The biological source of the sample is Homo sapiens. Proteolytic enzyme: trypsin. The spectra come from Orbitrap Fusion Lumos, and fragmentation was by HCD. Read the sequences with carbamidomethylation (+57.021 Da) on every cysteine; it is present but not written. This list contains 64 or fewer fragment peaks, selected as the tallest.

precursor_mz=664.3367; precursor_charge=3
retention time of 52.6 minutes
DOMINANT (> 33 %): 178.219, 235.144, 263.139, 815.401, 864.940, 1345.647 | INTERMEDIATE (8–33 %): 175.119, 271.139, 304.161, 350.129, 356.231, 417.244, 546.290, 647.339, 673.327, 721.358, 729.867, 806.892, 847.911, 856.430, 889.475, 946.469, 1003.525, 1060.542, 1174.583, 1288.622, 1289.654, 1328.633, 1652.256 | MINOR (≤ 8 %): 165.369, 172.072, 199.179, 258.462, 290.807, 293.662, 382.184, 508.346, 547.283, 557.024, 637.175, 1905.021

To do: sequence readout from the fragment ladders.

The neutral mass is 1989.988 Da for the 3+ precursor at m/z 664.3367.

Series: y; read from: C-terminus; start: water plus a proton (19.018):
y1 175.119: +156.101 = R
y2 304.161: +129.042 = E
y3 417.244: +113.083 = L/I
y4 546.290: +129.046 = E
y5 647.339: +101.049 = T
y(n) 889.475: +242.136 = maybe E + L/I, or K + N; order not shown
y(n) 1003.525: +114.050 = N
y(n) 1060.542: +57.017 = G
y(n) 1174.583: +114.041 = N
y(n) 1288.622: +114.039 = N
y(n) 1345.647: +57.025 = G
Last y ion to whole peptide (MH+): 645.35 = a gap (residues unknown)

Combined: [gap 645.35]GNNGN[gap 242.136]TELER. These steps give only the mass of each gap. I and L are not distinguished.

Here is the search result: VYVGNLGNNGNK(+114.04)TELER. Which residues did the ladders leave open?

The gap of 645.35 is VYVGNL, calculated 645.349.
The gap of 242.136 is K(+114.04), calculated 242.138.
Its calculated mass is 1989.987 Da, and the precursor gives 1989.988.

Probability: 99%
Peaks accounted for:
* 175.119 = y_1 +R
* 304.161 = y_2 +E
* 417.244 = y_3 +L
* 546.290 = y_4 +E
* 647.339 = y_5 +T
* 889.475 = y_6 +K(+114.04)
* 1003.525 = y_7 +N
* 1060.542 = y_8 +G
* 1174.583 = y_9 +N
* 1288.622 = y_10 +N
* 1345.647 = y_11 +G
* 673.327 = y_11²⁺
* 729.867 = y_12²⁺ +L
* 815.401 = y_14²⁺ +GN
* 864.940 = y_15²⁺ +V
* 946.469 = y_16²⁺ +Y
* 263.139 = b_2 +VY
* 1328.633 = y_11-NH3
* 721.358 = y_12-NH3²⁺
* 806.892 = y_14-NH3²⁺
* 856.430 = y_15-NH3²⁺
* 235.144 = a_2
* 172.072 = int(GN)
* 271.139 = int(VGN)